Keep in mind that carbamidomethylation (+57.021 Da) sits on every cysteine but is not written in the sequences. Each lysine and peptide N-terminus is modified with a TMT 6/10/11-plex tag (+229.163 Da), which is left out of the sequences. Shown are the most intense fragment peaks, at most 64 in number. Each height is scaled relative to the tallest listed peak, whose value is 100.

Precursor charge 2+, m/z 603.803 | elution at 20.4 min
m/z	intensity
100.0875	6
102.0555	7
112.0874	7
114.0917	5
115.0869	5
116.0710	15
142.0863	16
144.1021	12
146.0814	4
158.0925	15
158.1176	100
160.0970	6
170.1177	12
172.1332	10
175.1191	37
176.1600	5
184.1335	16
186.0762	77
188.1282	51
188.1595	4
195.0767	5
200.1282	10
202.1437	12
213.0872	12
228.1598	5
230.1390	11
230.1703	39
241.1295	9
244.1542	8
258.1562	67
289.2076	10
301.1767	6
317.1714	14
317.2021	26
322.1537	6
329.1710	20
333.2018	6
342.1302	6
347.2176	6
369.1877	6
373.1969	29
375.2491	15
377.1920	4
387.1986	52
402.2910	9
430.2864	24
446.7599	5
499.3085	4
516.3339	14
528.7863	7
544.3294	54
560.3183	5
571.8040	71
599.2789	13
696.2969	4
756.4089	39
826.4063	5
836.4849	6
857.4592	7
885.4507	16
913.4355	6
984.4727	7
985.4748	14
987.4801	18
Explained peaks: 102.0555 imm. E; 112.0874 imm. R-NH3; 158.0925 y1-NH3; 175.1191 y1; 230.1703 cleaved tag; 258.1562 y2-CH4SO; 289.2076 a1; 317.2021 b1; 322.1537 y2; 342.1302 int. PDE; 387.1986 y3-CH4SO; 402.2910 a2; 430.2864 b2; 516.3339 a3; 544.3294 b3; 571.8040 precursor-CH4SO^2+; 599.2789 y5-CH4SO; 756.4089 b5; 826.4063 y7-CH4SO; 857.4592 a6; 885.4507 b6
Candidates, best first:
#1 SLNPDEM(ox)R	99%
Bonds covered: 6 of 7
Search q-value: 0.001
Precursor neutral mass: 1205.591 Da
Stretches of unproven order: P4-D5

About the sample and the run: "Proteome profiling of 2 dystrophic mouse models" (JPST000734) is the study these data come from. The sample originates from Mus musculus. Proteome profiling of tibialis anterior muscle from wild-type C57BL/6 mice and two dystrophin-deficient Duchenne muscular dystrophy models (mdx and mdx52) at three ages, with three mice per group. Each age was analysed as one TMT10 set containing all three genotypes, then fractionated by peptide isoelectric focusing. The sample: strain: C57BL/6 background; material: tibialis anterior muscle; health: mixed: healthy and Duchenne muscular dystrophy models; time: 80 weeks of age; multiplexed genotypes: wild type, mdx, mdx52 (3 mice each); fraction: IEF fraction 34. The sample was digested using trypsin. Acquisition: HCD on Q Exactive.